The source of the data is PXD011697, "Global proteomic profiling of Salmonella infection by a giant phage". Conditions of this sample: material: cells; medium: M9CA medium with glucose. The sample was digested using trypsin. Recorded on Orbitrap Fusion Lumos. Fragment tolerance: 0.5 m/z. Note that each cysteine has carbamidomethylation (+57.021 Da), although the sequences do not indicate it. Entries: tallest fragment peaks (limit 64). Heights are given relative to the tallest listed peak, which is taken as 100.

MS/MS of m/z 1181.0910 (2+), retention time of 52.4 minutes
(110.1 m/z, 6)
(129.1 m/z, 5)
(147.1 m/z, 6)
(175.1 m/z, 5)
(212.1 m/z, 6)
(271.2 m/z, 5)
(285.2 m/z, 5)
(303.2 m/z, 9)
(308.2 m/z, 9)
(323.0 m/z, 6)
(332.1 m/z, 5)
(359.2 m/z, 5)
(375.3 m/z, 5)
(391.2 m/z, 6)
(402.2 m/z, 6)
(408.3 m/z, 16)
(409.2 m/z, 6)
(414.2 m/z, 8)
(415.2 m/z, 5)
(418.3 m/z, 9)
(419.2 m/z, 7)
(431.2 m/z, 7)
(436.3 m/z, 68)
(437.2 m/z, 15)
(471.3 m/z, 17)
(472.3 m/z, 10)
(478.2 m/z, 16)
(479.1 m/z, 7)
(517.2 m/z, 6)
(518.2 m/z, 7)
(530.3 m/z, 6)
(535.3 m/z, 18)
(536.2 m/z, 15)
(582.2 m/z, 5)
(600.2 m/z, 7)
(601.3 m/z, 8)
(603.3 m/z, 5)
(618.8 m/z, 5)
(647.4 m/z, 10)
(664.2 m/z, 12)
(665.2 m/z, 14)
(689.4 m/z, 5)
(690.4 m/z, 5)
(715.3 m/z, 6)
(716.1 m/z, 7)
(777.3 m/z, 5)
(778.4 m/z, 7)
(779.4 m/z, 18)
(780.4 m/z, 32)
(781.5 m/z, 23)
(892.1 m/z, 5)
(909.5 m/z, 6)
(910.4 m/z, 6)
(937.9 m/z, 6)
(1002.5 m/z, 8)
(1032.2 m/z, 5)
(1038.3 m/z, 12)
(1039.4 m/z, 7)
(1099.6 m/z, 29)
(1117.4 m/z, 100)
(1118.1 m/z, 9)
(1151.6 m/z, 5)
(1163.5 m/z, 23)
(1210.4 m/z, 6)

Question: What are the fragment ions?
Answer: [(110.1, "imm(H)"), (129.1, "y1-H2O"), (147.1, "y1"), (271.2, "a3"), (359.2, "y3"), (408.3, "a4"), (418.3, "b4-H2O"), (436.3, "b4"), (437.2, "b4 isotope"), (530.3, "y5"), (647.4, "b6"), (777.3, "y7"), (909.5, "b8"), (1032.2, "y18 2+"), (1038.3, "y9 or b9"), (1117.4, "y20 2+"), (1151.6, "b10"), (1210.4, "y11")]

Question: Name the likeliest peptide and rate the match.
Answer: KGIHPNYVEITATCSCGNVIK, probability 0.99

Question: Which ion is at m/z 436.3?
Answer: The ion b4 accounts for m/z 436.3: the first 4 residues (KGIH), charge 1+.

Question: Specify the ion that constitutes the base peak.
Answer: Ion: y20 2+. m/z: 1117.4. Corresponds to the last 20 residues (GIHPNYVEITATCSCGNVIK), charge 2+.

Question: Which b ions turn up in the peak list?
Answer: b4, b6, b8 and b10.